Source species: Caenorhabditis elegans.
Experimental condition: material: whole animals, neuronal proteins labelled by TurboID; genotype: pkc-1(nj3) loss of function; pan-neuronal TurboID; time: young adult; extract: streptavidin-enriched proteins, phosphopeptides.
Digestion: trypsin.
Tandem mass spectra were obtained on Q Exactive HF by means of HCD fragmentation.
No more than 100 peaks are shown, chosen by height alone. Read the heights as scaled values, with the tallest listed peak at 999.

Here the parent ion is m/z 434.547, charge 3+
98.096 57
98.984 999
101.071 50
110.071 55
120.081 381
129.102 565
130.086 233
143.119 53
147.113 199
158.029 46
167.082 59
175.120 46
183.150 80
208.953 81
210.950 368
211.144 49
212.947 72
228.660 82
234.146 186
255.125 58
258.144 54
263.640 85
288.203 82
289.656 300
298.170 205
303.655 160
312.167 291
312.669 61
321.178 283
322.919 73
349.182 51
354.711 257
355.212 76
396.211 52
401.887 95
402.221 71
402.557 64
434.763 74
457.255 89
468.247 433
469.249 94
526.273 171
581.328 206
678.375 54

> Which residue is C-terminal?
Lysine (K)

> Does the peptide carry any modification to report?
Reportable modification: yes; phosphorylation on S5.

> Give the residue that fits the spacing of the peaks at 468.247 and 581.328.
Measured gap 113.081 versus residue mass 113.084: a match to leucine or isoleucine (L/I).

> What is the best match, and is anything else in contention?
KRDGS[Phospho]PIFSSK
Confidence in the match: 0.99

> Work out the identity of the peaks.
y1 = 147.113, y2 = 234.146, y3 = 321.178, y4 = 468.247, y5 = 581.328, b4 = 457.255, y1-H2O = 129.102, y1-NH3 = 130.086, b5-H3PO4 = 526.273, b5-H3PO4++ = 263.640, b6-H3PO4++ = 312.167, prec-H3PO4+++ = 401.887, internal PI-CO = 183.150, internal PI = 211.144, immonium F = 120.081, b6-H3PO4++ isotope = 312.669, prec-H3PO4+++ isotope = 402.221, prec-H3PO4+++ 2nd isotope = 402.557, y4 isotope = 469.249

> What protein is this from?
U2 snRNP-associated SURP motif-containing protein (sap-140, Q95YF1), residues 745 to 755.

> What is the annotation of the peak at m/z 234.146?
At m/z 234.146: y2, corresponding to the last 2 residues (SK), charge 1+.

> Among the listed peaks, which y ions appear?
y1, y2, y3, y4 and y5.

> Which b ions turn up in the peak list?
b4.